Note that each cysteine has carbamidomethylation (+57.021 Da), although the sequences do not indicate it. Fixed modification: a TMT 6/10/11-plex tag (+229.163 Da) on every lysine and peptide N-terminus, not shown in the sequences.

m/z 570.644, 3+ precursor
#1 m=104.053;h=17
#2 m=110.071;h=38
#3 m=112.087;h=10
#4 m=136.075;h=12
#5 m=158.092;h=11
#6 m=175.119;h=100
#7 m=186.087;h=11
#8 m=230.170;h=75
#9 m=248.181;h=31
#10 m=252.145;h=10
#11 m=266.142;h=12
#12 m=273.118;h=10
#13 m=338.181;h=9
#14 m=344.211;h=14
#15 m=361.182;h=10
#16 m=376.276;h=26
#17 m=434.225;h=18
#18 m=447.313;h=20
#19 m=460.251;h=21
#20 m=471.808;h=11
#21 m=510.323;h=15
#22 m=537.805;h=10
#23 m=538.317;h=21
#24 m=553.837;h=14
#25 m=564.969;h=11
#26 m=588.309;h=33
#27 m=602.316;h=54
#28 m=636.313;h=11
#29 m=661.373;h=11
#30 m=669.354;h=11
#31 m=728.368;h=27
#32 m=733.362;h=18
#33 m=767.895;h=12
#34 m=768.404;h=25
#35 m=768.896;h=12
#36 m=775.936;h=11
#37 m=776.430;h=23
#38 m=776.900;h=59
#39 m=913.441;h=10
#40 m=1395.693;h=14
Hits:
* NYEIKNEADR - 99%
Monoisotopic mass: 1708.9150 Da
Bonds covered: 6 of 9
From protein: Actin-related protein 2/3 complex subunit 3 (ARPC3, A0A8V1A3U0)
Protein's organism: Gallus gallus
Ions assigned:
ion	m/z
imm(R-NH3)	112.087
imm(Y)	136.075
y1-NH3	158.092
y1	175.119
intact tag	230.170
y2-NH3	273.118
b1	344.211
y3	361.182
y7++	537.805
b5++	553.837
precursor-NH3+++	564.969
y8++	602.316
b3	636.313
b9++	768.404

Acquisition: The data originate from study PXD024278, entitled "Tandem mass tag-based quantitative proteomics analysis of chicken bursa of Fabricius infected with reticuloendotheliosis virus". Derived from Gallus gallus. Experimental condition: strain: specific-pathogen-free chicken; material: bursa of Fabricius; fraction: 5. The protease used was trypsin. For these measurements the instrument was Q Exactive Plus and fragmentation was done by HCD.